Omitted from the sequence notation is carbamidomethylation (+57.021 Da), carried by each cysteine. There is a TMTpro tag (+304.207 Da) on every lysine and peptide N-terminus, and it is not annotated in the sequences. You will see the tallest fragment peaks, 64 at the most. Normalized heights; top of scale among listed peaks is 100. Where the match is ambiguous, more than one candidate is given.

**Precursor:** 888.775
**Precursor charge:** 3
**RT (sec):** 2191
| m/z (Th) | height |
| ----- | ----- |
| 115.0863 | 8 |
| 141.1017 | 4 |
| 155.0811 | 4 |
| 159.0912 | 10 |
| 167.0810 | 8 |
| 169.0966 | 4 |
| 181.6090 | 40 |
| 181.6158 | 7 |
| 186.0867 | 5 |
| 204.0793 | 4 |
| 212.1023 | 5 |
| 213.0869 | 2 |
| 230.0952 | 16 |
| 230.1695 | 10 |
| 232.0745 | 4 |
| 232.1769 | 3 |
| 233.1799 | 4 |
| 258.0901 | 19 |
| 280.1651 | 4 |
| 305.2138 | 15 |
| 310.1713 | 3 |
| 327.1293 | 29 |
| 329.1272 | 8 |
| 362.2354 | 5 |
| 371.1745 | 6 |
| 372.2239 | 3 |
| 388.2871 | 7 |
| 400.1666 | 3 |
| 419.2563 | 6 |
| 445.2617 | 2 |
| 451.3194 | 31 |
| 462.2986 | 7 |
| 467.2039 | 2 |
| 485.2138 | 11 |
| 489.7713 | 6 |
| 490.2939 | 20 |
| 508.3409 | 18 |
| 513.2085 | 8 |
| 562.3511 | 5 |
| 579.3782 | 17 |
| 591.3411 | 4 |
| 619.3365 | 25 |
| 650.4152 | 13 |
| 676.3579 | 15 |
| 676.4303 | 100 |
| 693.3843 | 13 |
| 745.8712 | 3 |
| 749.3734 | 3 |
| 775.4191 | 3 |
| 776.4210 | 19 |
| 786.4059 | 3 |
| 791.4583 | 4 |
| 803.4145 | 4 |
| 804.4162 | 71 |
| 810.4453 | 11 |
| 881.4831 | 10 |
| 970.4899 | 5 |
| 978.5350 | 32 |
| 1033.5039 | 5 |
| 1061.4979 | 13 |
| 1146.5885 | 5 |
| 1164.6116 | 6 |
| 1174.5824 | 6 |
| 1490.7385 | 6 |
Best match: GGAEGQPCLPGGDWPACAQK
Certainty: 99%
Modified residues: only the fixed ones; Explained intensity: 65%; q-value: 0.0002; Source protein: Integrator complex assembly factor BRAT1 (BRAT1, Q6PJG6); Observed mass: 2663.303 Da
Annotated peaks: y1 (451.3194) | y2 (579.3782) | y3 (650.4152) | y4 (810.4453) | y5 (881.4831) | y6 (978.5350) | y6 2+ (489.7713) | y7 (1164.6116) | y11 (1490.7385) | y11 2+ (745.8712) | b1 (362.2354) | b2 (419.2563) | b3 (490.2939) | b4 (619.3365) | b5 (676.3579) | b6 (804.4162) | b8 (1061.4979) | b9 (1174.5824) | y2-NH3 (562.3511) | b6-H2O (786.4059) | a3 (462.2986) | a4 (591.3411) | a6 (776.4210) | a8 (1033.5039) | a9 (1146.5885) | internal PA-CO (141.1017) | internal PG (155.0811) | internal PA (169.0966) | internal GQ (186.0867) | internal AC-CO (204.0793) | internal PGG (212.1023) | internal PC-CO (230.0952) | internal AC (232.0745) | internal PC (258.0901) | internal PGGD (327.1293) | internal PAC (329.1272) | internal PCL (371.1745) | internal PACA (400.1666) | internal PGGDW (513.2085) | W immonium (159.0912) | whole tag (305.2138)

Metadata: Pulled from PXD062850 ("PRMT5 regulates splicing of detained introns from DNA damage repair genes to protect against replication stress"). Sample: Homo sapiens. Conditions of this sample: material: Merkel cell carcinoma cells. Enzyme used for proteolysis: trypsin. Spectra were recorded on Orbitrap Eclipse using HCD fragmentation.